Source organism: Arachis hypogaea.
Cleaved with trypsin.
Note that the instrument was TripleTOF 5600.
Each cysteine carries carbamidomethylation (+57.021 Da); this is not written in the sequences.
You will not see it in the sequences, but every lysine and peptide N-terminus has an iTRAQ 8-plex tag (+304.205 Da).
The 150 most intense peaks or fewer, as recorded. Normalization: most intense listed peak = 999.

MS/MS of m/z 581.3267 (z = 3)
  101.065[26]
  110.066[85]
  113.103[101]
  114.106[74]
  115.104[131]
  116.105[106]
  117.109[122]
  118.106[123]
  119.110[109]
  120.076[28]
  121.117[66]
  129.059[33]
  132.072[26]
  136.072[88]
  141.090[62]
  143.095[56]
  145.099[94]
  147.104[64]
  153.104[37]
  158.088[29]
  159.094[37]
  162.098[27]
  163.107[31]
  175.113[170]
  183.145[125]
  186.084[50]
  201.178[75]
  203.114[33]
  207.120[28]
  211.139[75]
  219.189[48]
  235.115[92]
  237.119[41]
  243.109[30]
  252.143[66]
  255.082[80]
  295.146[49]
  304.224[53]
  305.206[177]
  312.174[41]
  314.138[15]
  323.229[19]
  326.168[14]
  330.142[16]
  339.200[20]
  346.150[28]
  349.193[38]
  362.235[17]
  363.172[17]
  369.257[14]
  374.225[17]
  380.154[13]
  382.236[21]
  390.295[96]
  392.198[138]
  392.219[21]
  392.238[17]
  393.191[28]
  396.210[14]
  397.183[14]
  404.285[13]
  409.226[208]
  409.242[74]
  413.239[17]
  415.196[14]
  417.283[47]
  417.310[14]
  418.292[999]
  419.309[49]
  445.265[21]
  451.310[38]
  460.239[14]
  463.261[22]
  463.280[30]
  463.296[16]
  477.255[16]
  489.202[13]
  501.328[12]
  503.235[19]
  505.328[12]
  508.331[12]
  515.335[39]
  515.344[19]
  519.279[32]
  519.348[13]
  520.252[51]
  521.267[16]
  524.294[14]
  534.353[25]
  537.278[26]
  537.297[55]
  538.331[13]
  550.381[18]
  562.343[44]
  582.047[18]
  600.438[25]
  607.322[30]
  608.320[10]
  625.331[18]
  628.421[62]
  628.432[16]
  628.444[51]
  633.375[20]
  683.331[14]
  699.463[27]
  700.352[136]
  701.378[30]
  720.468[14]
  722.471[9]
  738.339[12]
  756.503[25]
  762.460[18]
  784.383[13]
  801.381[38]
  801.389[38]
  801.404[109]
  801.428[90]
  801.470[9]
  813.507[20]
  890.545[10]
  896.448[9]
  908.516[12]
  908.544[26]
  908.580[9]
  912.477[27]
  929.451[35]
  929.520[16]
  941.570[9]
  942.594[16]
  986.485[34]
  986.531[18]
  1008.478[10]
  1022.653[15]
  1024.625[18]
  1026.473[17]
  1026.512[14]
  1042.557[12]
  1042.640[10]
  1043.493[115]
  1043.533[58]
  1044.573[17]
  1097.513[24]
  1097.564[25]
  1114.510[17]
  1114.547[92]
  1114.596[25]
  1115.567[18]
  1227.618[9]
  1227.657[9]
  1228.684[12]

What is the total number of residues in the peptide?
13 residues.

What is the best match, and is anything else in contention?
- IPLAGGQTYQPHR, probability 99%

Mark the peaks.
reporter ion = 113.103, reporter ion = 114.106, reporter ion = 115.104, reporter ion = 116.105, reporter ion = 117.109, reporter ion = 118.106, reporter ion = 119.110, reporter ion = 121.117, imm Y = 136.072, y1-NH3 = 158.088, internal GQ = 186.084, internal PH = 235.115, internal GGQ = 243.109, y2-NH3 = 295.146, y2 = 312.174, internal PLAG = 339.200, internal QPH = 363.172, a1 = 390.295, y3-NH3 = 392.198, y3 = 409.226, b1 = 418.292, b2 = 515.344, y4-NH3 = 520.252, y4 = 537.297, a3 = 600.438, b3 = 628.432, y5-NH3 = 683.331, b4 = 699.463, y5 = 700.352, b5 = 756.503, y6 = 801.404, b6 = 813.507, y7 = 929.451, b7 = 941.570, y8 = 986.485, b8-H2O = 1024.625, y9-NH3 = 1026.473, y9 = 1043.493, y10-NH3 = 1097.513, y10 = 1114.547, y11 = 1227.618

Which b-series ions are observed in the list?
b1, b2, b3, b4, b5, b6 and b7.